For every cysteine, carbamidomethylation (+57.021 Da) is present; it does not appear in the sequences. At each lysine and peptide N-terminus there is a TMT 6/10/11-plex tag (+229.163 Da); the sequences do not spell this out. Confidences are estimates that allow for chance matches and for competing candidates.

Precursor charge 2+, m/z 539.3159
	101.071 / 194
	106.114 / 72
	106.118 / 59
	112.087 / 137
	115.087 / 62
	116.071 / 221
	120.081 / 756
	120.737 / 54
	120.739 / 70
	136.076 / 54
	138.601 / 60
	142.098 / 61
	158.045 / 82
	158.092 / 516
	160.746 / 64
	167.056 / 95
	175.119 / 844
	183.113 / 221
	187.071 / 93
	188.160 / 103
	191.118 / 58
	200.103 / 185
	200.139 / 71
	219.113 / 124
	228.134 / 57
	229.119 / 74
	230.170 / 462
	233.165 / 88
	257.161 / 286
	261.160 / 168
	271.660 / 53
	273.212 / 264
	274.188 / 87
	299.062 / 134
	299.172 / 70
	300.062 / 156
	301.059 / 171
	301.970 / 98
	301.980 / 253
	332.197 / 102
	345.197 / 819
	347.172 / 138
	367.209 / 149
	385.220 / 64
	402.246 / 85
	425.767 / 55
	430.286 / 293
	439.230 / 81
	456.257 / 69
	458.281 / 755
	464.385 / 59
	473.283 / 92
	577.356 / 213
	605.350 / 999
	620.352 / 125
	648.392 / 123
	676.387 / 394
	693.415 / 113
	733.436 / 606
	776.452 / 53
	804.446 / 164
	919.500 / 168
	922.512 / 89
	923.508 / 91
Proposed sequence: DIFAQVR [0.99]
Modifications: only the fixed ones
Chemical formula: C46[13C]4H81N12[15N]O13
Precursor error: -0.8 ppm
Intensity explained: 73%
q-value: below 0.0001
Taxon: Drosophila melanogaster
Stretches of unproven order: none
Peak labels: b3 at 605.350, y1 at 175.119, b1 at 345.197, imm(F) at 120.081, b2 at 458.281, y6 at 733.436, y1-NH3 at 158.092, intact tag at 230.170, b4 at 676.387, a2 at 430.286, y2-NH3 at 257.161, a3 at 577.356, imm(Q) at 101.071, AQ internal at 200.103, IF internal at 261.160, b5 at 804.446, FAQ internal at 347.172, imm(R-NH3) at 112.087, y5 at 620.352, FA internal at 219.113, a4 at 648.392, IFA internal at 332.197, y4 at 473.283, IF-CO internal at 233.165, y2 at 274.188, y3 at 402.246, QV-CO internal at 200.139, AQV internal at 299.172, y4-NH3 at 456.257, y3-NH3 at 385.220, FA-CO internal at 191.118, QV internal at 228.134, a5 at 776.452

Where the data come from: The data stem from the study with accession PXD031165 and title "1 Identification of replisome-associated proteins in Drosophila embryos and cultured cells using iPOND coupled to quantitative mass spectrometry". The specimen is from Drosophila melanogaster. EdU pulse (about 10 min) or thymidine chase (30 min), formaldehyde fixation, click biotinylation, streptavidin capture; trypsin digestion, TMT10plex labelling, MudPIT LC-MS/MS on Exploris 480 (embryos) or Q Exactive HF (S2 cells), Proteome Discoverer search results. The sample: material: whole embryos; time: 3-5 h after egg laying (post-MZT); extract: iPOND streptavidin pull-down of EdU-labelled nascent chromatin; multiplexed conditions: EdU pulse and thymidine chase replicates. Proteolytic enzyme: trypsin. Fragmentation was carried out by HCD.